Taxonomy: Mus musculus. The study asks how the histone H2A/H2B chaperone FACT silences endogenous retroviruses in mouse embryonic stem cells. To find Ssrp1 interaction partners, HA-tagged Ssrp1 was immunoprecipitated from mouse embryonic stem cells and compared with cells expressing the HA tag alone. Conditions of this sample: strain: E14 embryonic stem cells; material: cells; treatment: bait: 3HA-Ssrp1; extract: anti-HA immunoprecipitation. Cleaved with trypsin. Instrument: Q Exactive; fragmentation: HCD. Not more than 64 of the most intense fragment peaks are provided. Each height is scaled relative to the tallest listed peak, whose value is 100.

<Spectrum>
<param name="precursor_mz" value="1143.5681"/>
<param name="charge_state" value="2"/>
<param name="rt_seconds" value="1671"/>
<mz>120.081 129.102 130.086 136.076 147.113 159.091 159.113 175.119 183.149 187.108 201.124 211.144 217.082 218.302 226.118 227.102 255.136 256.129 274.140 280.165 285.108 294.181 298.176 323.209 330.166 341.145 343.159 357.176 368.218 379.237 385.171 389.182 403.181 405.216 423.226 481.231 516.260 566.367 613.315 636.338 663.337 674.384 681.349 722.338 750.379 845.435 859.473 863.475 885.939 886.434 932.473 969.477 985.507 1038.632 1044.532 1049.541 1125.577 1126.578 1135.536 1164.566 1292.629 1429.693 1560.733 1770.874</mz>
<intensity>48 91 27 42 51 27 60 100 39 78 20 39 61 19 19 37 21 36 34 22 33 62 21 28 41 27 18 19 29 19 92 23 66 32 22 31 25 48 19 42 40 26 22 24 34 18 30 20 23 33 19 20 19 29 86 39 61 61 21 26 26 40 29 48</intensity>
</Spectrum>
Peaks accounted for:
120.081 F immonium
129.102 y1-H2O
130.086 y1-NH3
147.113 y1
159.091 W immonium
159.113 a2
183.149 int(LP-CO)
187.108 b2
211.144 int(LP)
217.082 int(SE)
256.129 b3-H2O
274.140 b3
294.181 y2
330.166 int(SEL)
343.159 int(GK[Formyl]E)
385.171 b4-H2O
403.181 b4
405.216 y3-H2O
423.226 y3
516.260 b5
613.315 b6
636.338 y5
750.379 y6
845.435 y7-H2O
863.475 y7
885.939 y14++
886.434 y14++ 13C
932.473 b16++
1049.541 y8
1164.566 y9
1292.629 y10
1429.693 y11
1560.733 y12
1770.874 y14
Proposed sequence: SVSELPIMHQDWLNGK[Formyl]EFK (80%)